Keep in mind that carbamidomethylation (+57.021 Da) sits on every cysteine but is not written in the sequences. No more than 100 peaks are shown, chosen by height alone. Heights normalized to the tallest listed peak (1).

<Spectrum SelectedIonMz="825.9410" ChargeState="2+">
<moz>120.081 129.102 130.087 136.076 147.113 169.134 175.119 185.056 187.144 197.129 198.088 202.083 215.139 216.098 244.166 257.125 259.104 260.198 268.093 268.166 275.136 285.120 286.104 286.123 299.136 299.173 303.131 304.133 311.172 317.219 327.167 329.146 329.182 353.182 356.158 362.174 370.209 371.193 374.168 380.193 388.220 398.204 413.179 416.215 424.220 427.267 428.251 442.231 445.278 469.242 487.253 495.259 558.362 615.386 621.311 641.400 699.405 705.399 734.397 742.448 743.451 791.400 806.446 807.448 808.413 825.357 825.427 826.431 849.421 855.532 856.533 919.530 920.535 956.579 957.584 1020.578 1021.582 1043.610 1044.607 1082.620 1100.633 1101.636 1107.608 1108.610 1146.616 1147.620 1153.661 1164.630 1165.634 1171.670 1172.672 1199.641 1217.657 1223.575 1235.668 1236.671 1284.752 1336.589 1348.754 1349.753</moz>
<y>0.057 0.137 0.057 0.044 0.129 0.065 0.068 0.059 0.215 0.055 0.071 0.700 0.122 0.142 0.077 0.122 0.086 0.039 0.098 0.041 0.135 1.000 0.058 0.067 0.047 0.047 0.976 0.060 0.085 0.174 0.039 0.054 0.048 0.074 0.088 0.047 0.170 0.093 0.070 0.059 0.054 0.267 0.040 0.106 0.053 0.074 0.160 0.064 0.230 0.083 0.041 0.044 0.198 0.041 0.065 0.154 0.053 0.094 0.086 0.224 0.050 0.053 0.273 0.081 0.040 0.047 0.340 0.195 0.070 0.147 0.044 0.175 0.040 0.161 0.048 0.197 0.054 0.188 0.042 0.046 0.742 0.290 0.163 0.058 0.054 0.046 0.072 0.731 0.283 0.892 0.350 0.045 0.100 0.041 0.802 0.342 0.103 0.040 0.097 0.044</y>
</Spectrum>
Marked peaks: 129.102 y1-18, 130.087 y1-17, 147.113 y1, 185.056 b2-17, 187.144 internal TI-28, 197.129 internal TI-18, 198.088 internal NT-18, 202.083 b2, 215.139 internal TI, 216.098 internal NT, 260.198 y2, 275.136 a3, 285.120 b3-18, 286.104 b3-17, 286.123 b3-18 iso1, 299.173 internal IQG, 303.131 b3, 304.133 b3 iso1, 311.172 internal NTI-18, 317.219 y3, 329.182 internal NTI, 362.174 internal LTM[+15.9949], 388.220 a4, 398.204 b4-18, 416.215 b4, 427.267 y4-18, 428.251 y4-17, 445.278 y4, 469.242 b5-18, 487.253 b5, 558.362 y5, 641.400 y6-64, 705.399 y6, 742.448 y7-64, 743.451 y7-64 iso1, 806.446 y7, 807.448 y7 iso1, 855.532 y8-64, 856.533 y8-64 iso1, 919.530 y8, 920.535 y8 iso1, 956.579 y9-64, 957.584 y9-64 iso1, 1020.578 y9, 1021.582 y9 iso1, 1043.610 y10-64, 1044.607 y10-64 iso1, 1100.633 y11-64, 1101.636 y11-64 iso1, 1107.608 y10, 1108.610 y10 iso1, 1146.616 y11-18, 1147.620 y11-18 iso1, 1164.630 y11, 1165.634 y11 iso1, 1171.670 y12-64, 1172.672 y12-64 iso1, 1217.657 y12-18, 1235.668 y12, 1236.671 y12 iso1, 1284.752 y13-64, 1348.754 y13, 1349.753 y13 iso1
ID: SNTIAGSTLTM[+15.9949]IQGLK
P(correct): 0.99
PTMs: oxidation on M11; Elemental formula: C69H123N19O25S; Calculated monoisotopic mass: 1649.8658 Da; Share of listed intensity explained: 82%; Cleavages seen: 14 of 15; Observed mass: 1649.867 Da; Residues whose order the peaks leave open: S1-N2

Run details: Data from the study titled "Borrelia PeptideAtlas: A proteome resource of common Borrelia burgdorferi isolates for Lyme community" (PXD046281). Derived from Borreliella burgdorferi.